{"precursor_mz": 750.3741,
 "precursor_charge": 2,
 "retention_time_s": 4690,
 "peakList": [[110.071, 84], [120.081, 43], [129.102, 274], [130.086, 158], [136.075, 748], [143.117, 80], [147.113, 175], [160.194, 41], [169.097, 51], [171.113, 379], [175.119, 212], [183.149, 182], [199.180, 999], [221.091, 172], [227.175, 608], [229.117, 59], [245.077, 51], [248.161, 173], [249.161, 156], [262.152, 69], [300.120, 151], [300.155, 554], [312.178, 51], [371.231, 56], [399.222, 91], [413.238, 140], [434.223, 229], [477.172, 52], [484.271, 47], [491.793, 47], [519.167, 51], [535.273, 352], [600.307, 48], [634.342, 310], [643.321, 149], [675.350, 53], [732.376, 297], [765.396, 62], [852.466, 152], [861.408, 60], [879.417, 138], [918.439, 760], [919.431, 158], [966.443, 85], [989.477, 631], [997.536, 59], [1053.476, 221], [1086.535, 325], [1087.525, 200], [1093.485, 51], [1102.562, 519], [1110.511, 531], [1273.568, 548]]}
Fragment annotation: 147.113 y1; 248.161 y2; 434.223 y4; 535.273 y5; 634.342 y6; 765.396 y7; 879.417 y8; 966.443 y9; 1053.476 y10; 1110.511 y11; 1273.568 y12; 227.175 b2; 129.102 y1-H2O; 130.086 y1-NH3; 861.408 y8-H2O; 1093.485 y11-NH3; 199.180 a2; 221.091 int. YG; 136.075 Y immonium
Sequence: ILYGSSNMVTGETK, probability 99%
Elemental formula: C64H106N16O23S; Monoisotopic mass: 1498.7337 Da; Precursor error: -0.1 ppm; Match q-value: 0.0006; Termini: one end was not made by the enzyme

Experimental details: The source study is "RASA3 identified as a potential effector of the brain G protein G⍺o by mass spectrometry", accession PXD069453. Origin (species): Mus musculus. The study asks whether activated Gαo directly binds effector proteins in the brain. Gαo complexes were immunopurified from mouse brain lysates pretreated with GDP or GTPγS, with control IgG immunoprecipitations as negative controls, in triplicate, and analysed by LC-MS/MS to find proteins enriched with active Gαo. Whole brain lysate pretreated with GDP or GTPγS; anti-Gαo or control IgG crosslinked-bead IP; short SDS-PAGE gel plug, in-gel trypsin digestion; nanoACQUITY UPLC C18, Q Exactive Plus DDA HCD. Experimental condition: material: whole brain lysate immunoprecipitate; treatment: anti-Gαo IP, GDP; dose: 100 µM nucleotide; extract: gel plug in-gel tryptic digest. The protease here was trypsin. Instrument of acquisition: Q Exactive Plus.